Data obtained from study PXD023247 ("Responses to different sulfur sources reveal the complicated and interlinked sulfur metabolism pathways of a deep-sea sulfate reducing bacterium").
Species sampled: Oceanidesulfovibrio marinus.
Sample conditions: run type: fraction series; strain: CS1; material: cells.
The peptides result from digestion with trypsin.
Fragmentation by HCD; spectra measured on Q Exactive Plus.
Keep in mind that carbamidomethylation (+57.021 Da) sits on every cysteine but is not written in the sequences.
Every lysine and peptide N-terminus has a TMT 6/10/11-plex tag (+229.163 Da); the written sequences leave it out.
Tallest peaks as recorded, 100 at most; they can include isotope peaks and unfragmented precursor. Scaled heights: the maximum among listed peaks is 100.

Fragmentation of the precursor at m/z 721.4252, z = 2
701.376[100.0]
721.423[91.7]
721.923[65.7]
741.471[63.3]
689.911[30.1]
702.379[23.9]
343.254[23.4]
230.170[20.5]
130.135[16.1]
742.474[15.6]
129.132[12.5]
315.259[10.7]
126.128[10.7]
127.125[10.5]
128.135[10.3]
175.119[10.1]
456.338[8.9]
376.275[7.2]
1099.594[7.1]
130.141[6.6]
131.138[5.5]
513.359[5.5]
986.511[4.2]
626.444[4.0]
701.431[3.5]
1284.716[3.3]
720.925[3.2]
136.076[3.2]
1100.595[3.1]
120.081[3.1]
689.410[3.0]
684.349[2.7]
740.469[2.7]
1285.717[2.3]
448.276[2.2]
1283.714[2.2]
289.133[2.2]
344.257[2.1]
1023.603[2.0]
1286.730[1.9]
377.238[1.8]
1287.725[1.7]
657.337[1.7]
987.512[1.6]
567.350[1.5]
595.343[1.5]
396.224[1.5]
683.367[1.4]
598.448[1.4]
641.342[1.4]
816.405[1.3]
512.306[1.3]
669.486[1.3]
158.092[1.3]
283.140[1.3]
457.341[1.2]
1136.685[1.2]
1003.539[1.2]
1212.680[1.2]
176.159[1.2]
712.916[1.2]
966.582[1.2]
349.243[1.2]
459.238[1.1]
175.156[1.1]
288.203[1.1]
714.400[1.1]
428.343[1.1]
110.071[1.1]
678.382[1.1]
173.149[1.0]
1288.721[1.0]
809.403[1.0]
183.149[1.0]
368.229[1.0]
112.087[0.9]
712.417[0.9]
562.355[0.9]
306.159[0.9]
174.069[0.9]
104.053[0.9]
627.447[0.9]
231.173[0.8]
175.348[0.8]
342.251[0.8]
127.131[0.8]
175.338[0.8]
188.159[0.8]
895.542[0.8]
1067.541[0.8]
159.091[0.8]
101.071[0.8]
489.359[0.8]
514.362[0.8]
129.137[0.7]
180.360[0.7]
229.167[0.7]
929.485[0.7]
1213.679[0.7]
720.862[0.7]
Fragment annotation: y7 (701.376); precursor^2 (721.423); precursor^2+i (721.923); b5 (741.471); y7+i (702.379); b1 (343.254); tag ion (230.170); reporter ion (130.135); b5+i (742.474); reporter ion (129.132); a1 (315.259); reporter ion (126.128); reporter ion (127.125); reporter ion (128.135); y1 (175.119); b2 (456.338); y11 (1099.594); reporter ion (130.141); reporter ion (131.138); b3 (513.359); y10 (986.511); b4 (626.444); y11+i (1100.595); y7-17 (684.349); y2-17 (289.133); b1+i (344.257); b9 (1023.603); y10+i (987.512); PGAGL internal (396.224); a4 (598.448); y8 (816.405); y1-17 (158.092); PGAG internal (283.140); b2+i (457.341); b10 (1136.685); precursor-17^2 (712.916); b8 (966.582); y4-17 (459.238); a2 (428.343); imm. R-17 (112.087); precursor-18^2 (712.417); y2 (306.159); imm. M (104.053); b4+i (627.447); tag ion+i (231.173); reporter ion (127.131); b7 (895.542); b3+i (514.362); reporter ion (129.137); y9 (929.485)
Sequence: IIGIDPGAGLMR [99%]
Modifications: only the fixed ones; Elemental formula: C61[13C]4H113N16[15N]O17S; Monoisotopic mass: 1440.8326 Da; Precursor error: +2.3 ppm; Intensity explained: 84%; Backbone bonds with an ion: 10 of 11; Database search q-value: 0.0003; Neutral mass: 1440.836 Da; Order taken from the database: P6-G7